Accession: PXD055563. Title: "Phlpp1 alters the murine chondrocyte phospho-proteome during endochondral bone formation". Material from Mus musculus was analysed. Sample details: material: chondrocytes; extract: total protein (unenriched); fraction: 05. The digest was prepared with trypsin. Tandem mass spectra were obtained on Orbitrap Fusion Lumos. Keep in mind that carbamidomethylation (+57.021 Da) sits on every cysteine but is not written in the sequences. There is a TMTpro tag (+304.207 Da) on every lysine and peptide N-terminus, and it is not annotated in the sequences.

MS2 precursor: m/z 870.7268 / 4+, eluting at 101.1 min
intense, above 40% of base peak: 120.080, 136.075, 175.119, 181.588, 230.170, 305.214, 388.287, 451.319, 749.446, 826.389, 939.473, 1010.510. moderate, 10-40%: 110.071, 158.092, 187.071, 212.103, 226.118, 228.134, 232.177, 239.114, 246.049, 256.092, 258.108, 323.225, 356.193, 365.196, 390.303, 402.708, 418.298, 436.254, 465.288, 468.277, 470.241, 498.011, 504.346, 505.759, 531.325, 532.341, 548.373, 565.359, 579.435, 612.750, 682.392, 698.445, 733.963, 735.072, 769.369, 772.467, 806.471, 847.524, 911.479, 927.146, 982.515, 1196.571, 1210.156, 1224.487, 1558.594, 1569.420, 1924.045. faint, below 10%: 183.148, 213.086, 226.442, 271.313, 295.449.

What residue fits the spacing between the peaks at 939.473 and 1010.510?
Gap of 71.037 observed, consistent with residue mass 71.037 for alanine (A).

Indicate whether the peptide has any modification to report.
No modification to report.

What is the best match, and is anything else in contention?
YGEDGLAGESVEFQNLATLKPSNK
Confidence: near certain

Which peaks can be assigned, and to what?
- Imm-F, 120.080
- Imm-Y, 136.075
- int(AGE), 258.108
- intact tag, 305.214
- int(QNL), 356.193
- y1, 451.319
- b1, 468.277
- y2, 565.359
- y7++, 698.445
- y8++, 733.963
- y4, 749.446
- b4, 769.369
- b5, 826.389
- y10++, 847.524
- a6, 911.479
- b6, 939.473
- a7, 982.515
- b7, 1010.510
- b9, 1196.571

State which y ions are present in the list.
y1, y2, y4, y7, y8 and y10.

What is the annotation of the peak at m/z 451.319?
The ion y1 accounts for m/z 451.319: the last residue (K), charge 1+.

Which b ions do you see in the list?
b1, b4, b5, b6, b7 and b9.

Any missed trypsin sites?
Count: 0.